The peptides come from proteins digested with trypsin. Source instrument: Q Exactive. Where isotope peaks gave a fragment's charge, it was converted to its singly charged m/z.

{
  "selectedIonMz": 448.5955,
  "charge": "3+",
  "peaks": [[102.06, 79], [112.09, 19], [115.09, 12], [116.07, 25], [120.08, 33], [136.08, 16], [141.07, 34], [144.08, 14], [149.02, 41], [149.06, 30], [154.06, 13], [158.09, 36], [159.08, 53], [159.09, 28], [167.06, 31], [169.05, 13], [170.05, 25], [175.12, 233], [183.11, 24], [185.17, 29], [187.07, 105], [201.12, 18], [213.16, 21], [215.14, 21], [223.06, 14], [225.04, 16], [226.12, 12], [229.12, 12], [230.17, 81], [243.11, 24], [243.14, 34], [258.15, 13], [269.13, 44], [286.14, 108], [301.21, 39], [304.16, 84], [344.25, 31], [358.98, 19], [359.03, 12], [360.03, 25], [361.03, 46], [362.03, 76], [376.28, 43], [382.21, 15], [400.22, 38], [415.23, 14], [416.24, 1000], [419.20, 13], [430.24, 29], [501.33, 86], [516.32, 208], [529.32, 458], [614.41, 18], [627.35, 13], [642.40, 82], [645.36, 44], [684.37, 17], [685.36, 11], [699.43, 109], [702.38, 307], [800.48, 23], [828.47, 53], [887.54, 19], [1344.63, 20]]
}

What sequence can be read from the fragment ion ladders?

The 3+ precursor ion, m/z 448.5955, has neutral mass 1342.765 Da.

Beginning at water plus a proton (19.018), read the y ions from the C-terminus:
y1 175.12: +156.10 = R
y2 304.16: +129.04 = E
y4 516.32: +212.16 = a gap consistent with L/I + V
y5 645.36: +129.04 = E
y6 702.38: +57.02 = G
The gap from the last y ion to the whole peptide (MH+) is 641.39, which corresponds to residues left unassigned

b ladder (N-terminus first), start = proton (1.007):
b1 301.21: +300.20 = A with the terminal +229.16
b2 416.24: +115.03 = D
b3 529.32: +113.08 = L/I
b4 642.40: +113.08 = L/I
b5 699.43: +57.03 = G
b6 828.47: +129.04 = E

The steps fix (tmt)-ADLLGE<212.16>ER, where a mass stands for residues that they leave open. Read L as L or I.

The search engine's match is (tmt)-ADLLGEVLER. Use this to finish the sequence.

212.16 Da is VL, whose residues add up to 212.152.
The peptide's calculated mass is 1342.766 Da.

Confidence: confident
Ions assigned: imm(E) 102.06; imm(R-NH3) 112.09; y1-NH3 158.09; int. GE-CO 159.08; y1 175.12; int. VL-CO 185.17; int. GE 187.07; int. DL-CO 201.12; int. VL 213.16; int. LE-CO 215.14; int. DL 229.12; tag ion 230.17; int. LE 243.14; b1 301.21; y2 304.16; y3-NH3 400.22; b2 416.24; a3 501.33; y4 516.32; b3 529.32; a4 614.41; y5-H2O 627.35; b4 642.40; y5 645.36; y6-H2O 684.37; y6-NH3 685.36; b5 699.43; y6 702.38; a6 800.48; b6 828.47